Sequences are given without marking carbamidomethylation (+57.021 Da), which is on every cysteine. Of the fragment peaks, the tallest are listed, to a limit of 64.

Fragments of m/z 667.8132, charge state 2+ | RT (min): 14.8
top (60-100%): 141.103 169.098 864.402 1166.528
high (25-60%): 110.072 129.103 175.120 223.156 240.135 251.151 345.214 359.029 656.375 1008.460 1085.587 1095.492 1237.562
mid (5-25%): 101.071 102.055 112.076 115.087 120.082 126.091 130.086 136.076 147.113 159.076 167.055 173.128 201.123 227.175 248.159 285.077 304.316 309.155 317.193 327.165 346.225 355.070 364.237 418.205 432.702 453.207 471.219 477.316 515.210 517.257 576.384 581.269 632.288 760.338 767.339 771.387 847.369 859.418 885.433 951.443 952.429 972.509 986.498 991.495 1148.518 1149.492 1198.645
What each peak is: {"136.076": "imm. Y", "141.103": "a2", "159.076": "int. AS", "169.098": "b2", "175.120": "y1", "240.135": "b3", "309.155": "b4-18", "327.165": "b4", "418.205": "y4", "432.702": "y7^2", "453.207": "b6-18", "471.219": "b6", "581.269": "y5", "767.339": "y6", "847.369": "y7-17", "864.402": "y7", "951.443": "y8", "1008.460": "y9", "1095.492": "y10", "1148.518": "y11-18", "1149.492": "y11-17", "1166.528": "y11", "1237.562": "y12"}
Peptide call: PAASGSPWYGADR (firm, 99%)
Formula: C59H83N17O19 | Precursor error: +5.0 ppm | Intensity explained: 53% | Neutral mass: 1333.612 Da | Stretches of unproven order: G10-D12

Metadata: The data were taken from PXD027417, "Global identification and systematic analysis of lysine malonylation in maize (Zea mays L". Material from Zea mays was analysed. Sample details: strain: Qingnong-11; material: young leaves; time: four-leaf stage; setting: greenhouse, 25 °C; extract: anti-malonyllysine antibody enrichment of tryptic peptides. The sample was digested using trypsin. Spectra from Q Exactive Plus, fragmentation method HCD.